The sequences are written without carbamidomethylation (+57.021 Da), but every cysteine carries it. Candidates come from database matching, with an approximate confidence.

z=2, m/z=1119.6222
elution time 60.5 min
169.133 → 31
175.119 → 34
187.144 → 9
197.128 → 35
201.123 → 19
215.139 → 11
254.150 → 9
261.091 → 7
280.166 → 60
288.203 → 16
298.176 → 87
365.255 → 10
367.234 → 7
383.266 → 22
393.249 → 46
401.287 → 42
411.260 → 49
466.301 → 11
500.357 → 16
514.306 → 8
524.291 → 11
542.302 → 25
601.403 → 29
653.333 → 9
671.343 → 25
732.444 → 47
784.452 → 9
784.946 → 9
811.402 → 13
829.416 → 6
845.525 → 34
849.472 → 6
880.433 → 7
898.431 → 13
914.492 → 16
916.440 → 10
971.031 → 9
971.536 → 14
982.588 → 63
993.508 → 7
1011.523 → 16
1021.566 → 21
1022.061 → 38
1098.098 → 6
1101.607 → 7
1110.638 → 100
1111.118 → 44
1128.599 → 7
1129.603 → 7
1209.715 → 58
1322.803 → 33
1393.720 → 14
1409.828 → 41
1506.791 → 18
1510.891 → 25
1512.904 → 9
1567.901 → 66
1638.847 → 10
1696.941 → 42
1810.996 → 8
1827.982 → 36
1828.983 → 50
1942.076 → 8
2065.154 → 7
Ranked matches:
  PVTIMEGTSLVQHLMTVLIR - 99%
Chemical formula: C99H172N26O28S2 | Calculated mass: 2237.2276 Da | Precursor mass error: +1.0 ppm | Explained intensity: 93% | Bonds covered: 18 of 19 | Neutral mass: 2237.230 Da | Order not shown by the fragments: P1-V2
Identified fragments: 169.133 -> a2 | 175.119 -> y1 | 187.144 -> int TI-CO | 197.128 -> b2 | 201.123 -> int VT | 215.139 -> int TI | 261.091 -> int ME | 280.166 -> b3-H2O | 288.203 -> y2 | 298.176 -> b3 | 383.266 -> a4 | 393.249 -> b4-H2O | 401.287 -> y3 | 411.260 -> b4 | 500.357 -> y4 | 514.306 -> a5 | 524.291 -> b5-H2O | 542.302 -> b5 | 601.403 -> y5 | 653.333 -> b6-H2O | 671.343 -> b6 | 732.444 -> y6 | 784.452 -> y14^2 | 784.946 -> y14^2 13C | 811.402 -> b8-H2O | 829.416 -> b8 | 845.525 -> y7 | 898.431 -> b9-H2O | 914.492 -> y16^2 | 916.440 -> b9 | 971.031 -> y17^2 | 971.536 -> y17^2 13C | 982.588 -> y8 | 1011.523 -> b10-H2O | 1021.566 -> y18^2 | 1022.061 -> y18^2 13C | 1110.638 -> y9 | 1111.118 -> prec-NH3^2 | 1128.599 -> b11 | 1129.603 -> b11 13C | 1209.715 -> y10 | 1322.803 -> y11 | 1393.720 -> b13 | 1409.828 -> y12 | 1506.791 -> b14 | 1510.891 -> y13 | 1567.901 -> y14 | 1696.941 -> y15 | 1827.982 -> y16 | 1828.983 -> y16 13C

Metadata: Material from Homo sapiens was analysed. The data were collected using HCD fragmentation.